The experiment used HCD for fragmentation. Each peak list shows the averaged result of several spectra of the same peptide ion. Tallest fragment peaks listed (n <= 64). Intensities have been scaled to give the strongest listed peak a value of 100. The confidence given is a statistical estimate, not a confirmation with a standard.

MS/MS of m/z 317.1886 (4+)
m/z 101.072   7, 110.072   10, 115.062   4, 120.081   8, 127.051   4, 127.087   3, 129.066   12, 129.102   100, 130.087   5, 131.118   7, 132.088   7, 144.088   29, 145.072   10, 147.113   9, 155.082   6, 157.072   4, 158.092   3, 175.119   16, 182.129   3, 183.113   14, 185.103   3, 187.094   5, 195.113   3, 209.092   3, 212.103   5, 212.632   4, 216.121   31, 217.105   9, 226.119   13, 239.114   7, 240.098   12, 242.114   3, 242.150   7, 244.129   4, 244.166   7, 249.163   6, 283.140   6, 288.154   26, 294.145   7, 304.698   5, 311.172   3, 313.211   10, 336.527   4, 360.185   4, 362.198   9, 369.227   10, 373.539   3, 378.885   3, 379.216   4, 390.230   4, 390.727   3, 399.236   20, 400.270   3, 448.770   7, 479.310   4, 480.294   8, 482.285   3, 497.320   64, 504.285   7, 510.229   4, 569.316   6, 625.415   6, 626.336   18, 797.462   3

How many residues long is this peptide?
11 amino acid residues.

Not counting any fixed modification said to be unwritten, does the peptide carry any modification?
Nope.

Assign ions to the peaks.
147.113: y1 +K, 244.166: y2 +P, 400.270: y3 +R, 497.320: y4 +P, 249.163: y4 2+, 625.415: y5 +K, 313.211: y5 2+, 797.462: y7 +GD, 399.236: y7 2+, 448.770: y8 2+ +V, 242.150: b2 +LQ, 129.102: y1-H2O, 130.087: y1-NH3, 479.310: y4-H2O, 480.294: y4-NH3, 304.698: y5-NH3 2+, 390.230: y7-H2O 2+, 390.727: y7-NH3 2+, 504.285: y9-NH3 2+, 101.072: Imm-Q

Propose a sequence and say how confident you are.
- LQQVGDKPRPK | very high